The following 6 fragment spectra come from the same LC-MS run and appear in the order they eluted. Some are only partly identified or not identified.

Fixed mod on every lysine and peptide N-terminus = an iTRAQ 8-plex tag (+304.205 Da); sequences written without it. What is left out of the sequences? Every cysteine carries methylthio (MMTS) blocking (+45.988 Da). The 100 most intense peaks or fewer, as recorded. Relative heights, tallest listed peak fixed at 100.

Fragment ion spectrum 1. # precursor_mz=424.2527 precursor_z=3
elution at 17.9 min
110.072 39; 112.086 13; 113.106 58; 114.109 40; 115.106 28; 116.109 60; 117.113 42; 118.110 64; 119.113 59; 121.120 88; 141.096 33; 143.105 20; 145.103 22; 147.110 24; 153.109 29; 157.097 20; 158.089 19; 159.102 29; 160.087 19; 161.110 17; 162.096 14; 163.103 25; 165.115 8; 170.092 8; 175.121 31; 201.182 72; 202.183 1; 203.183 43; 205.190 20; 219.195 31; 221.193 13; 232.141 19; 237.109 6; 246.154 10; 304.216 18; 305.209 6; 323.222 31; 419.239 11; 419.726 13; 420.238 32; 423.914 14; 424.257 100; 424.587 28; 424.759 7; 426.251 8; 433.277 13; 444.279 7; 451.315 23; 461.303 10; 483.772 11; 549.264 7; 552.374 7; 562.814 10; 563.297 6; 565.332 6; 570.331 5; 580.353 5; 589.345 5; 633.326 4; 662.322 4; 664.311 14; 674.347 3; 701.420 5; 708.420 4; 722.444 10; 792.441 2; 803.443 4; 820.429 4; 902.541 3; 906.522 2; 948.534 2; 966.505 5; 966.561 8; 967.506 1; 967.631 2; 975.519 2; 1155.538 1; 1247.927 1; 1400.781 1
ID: none found

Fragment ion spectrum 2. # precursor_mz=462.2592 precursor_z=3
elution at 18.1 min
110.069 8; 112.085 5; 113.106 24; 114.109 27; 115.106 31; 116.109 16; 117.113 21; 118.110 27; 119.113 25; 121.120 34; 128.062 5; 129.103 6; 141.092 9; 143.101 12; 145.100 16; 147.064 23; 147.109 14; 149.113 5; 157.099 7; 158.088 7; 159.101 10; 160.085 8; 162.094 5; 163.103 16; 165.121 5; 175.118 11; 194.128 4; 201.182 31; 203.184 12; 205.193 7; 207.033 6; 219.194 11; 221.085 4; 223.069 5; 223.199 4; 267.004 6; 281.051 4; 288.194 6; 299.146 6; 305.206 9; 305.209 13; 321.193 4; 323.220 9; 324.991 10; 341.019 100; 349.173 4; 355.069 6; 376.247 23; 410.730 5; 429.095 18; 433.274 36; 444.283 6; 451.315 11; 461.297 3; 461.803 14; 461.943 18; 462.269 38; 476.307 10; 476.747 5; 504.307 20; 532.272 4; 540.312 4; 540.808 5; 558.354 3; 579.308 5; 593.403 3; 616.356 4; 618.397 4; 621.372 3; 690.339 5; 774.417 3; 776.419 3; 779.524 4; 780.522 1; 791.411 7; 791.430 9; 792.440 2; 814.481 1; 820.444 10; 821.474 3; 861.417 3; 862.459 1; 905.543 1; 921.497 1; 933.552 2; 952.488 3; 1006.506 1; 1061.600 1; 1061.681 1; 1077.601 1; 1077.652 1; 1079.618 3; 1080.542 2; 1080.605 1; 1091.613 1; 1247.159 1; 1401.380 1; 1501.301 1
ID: none found

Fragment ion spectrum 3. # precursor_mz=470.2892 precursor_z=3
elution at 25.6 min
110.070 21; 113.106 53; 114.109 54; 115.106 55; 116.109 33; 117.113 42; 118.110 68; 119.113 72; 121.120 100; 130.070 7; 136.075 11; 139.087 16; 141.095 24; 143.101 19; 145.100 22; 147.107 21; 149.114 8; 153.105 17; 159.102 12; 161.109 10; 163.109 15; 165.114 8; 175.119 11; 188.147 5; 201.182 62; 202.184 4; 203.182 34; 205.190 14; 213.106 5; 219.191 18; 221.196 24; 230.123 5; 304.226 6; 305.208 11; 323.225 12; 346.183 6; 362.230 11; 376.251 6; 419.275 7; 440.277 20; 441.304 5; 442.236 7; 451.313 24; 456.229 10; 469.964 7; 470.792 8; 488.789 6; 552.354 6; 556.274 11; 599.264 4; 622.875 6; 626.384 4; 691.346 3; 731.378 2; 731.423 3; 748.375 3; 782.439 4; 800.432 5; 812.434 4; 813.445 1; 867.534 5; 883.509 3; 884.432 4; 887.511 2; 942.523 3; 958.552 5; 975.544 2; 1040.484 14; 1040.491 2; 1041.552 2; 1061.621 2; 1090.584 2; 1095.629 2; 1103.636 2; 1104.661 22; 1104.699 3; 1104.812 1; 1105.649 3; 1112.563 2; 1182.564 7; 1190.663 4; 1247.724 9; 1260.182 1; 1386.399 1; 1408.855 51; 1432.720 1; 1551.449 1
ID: unknown

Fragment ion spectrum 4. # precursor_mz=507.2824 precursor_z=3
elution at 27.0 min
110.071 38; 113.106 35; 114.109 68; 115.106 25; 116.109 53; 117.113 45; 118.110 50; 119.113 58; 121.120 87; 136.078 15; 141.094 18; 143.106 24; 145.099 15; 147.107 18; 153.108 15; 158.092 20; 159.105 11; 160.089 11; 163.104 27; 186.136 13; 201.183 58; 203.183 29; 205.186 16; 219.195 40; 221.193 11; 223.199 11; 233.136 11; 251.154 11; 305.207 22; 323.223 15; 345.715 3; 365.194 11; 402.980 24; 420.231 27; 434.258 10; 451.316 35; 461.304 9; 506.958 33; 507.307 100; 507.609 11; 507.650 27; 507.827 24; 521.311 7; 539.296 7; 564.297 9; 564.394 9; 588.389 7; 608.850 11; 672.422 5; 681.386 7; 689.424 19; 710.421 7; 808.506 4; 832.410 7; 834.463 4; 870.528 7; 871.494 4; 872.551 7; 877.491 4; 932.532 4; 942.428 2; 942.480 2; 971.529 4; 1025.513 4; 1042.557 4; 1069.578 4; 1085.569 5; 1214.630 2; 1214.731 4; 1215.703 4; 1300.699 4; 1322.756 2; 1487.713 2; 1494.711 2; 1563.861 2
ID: no confident match

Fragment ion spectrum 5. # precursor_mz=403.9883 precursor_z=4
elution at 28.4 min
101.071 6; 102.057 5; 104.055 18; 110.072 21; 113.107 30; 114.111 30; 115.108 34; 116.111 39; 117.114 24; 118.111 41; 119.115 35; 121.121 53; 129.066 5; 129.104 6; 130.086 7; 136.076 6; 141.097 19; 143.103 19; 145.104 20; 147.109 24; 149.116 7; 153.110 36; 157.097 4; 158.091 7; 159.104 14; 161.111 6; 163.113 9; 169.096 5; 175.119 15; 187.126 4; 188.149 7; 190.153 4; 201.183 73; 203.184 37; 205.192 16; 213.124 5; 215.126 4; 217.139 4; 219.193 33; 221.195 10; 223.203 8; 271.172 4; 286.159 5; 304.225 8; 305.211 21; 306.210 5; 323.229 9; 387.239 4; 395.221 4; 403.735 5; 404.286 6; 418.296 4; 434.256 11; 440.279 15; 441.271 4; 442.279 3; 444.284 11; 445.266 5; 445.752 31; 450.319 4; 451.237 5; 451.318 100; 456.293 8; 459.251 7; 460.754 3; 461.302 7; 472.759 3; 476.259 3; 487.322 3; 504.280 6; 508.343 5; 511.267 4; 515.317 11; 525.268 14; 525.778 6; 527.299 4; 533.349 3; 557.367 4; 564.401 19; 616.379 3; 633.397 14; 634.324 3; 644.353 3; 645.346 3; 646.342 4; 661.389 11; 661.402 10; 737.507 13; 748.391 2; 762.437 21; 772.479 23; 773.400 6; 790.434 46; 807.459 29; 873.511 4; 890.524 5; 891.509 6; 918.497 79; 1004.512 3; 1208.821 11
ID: RAEEQMLK
Confidence: 0.70
Matched peaks:
imm Q 101.07
imm M 104.06
tag reporter 113.11
tag reporter 114.11
tag reporter 115.11
tag reporter 116.11
tag reporter 117.11
tag reporter 118.11
tag reporter 119.12
tag reporter 121.12
whole tag 305.21
b(5)-NH3 2+ 451.24
y(1) 451.32
b(2)-NH3 515.32
b(6) 2+ 525.27
y(2) 564.40
a(3) 633.40
b(3) 661.39
a(4) 762.44
b(4)-NH3 773.40
b(4) 790.43
b(5) 918.50

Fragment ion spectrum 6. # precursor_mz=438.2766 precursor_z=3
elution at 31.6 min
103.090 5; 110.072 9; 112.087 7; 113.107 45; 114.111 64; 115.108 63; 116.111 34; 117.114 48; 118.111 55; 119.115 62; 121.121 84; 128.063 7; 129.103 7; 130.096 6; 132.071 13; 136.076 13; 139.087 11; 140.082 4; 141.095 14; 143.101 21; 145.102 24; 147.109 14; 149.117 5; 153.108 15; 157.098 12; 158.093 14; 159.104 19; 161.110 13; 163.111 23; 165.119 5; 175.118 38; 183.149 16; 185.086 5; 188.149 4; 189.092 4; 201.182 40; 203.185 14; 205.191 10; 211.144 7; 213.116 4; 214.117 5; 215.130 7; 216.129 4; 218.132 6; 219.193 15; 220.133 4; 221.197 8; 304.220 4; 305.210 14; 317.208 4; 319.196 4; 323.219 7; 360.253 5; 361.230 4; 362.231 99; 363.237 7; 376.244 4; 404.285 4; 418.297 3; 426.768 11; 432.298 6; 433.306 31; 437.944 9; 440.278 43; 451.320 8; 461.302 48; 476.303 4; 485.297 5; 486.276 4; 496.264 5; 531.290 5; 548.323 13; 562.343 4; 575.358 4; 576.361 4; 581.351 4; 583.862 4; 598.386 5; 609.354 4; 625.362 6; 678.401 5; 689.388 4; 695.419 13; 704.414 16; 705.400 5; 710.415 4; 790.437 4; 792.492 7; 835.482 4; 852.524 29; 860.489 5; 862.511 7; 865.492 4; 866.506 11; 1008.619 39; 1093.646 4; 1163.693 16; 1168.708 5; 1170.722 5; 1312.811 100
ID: no reliable match

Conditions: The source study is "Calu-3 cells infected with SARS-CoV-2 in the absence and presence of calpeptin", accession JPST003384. The sample was obtained from Homo sapiens. Recorded for this sample: strain: Calu-3; material: cells. Protein cleavage by trypsin. Instrument for these spectra: TripleTOF 5600.